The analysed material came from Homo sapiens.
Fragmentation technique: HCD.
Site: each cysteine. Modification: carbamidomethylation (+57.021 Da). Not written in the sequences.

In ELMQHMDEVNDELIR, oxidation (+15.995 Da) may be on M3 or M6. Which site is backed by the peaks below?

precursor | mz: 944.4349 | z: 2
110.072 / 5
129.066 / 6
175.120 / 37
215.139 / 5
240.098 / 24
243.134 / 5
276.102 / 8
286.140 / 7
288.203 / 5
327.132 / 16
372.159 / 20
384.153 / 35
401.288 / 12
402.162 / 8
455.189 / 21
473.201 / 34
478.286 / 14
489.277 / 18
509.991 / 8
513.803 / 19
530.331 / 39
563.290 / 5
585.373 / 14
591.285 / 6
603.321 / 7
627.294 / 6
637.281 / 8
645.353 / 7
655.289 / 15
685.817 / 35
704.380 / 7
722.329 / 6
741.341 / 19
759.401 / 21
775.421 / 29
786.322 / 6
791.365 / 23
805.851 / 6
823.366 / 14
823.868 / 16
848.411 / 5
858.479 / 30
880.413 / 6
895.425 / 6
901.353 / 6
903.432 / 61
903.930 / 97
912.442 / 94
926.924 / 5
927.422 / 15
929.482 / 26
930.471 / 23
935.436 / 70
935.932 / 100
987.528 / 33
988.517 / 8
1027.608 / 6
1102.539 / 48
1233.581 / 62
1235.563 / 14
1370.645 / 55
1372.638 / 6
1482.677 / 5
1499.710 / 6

There is a fit between y11 2+ at 685.817, y10 at 1233.581 and y11 at 1370.645 and M3, and none between y11 2+ at 685.817, y10 at 1233.581 and y11 at 1370.645 and M6. Position of the modification: M3. Written out: ELM(ox)QHMDEVNDELIR.

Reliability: high
Ions assigned:
immonium H 110.07
y1 175.12
a2 215.14
b2 243.13
M(ox)Q internal 276.10
y2 288.20
b3-H2O 372.16
y3 401.29
y4 530.33
b5-CH4SO 591.29
a5 627.29
b5-H2O 637.28
y5 645.35
b5 655.29
y11 2+ 685.82
b6-CH4SO 722.33
y12-NH3 2+ 741.34
y6 759.40
b6 786.32
y13 2+ 823.37
y13 2+ isotope 823.87
y7 858.48
b7 901.35
prec-H2O 2+ 935.44
prec-NH3 2+ 935.93
y8 987.53
y9 1102.54
y10 1233.58
y11 1370.65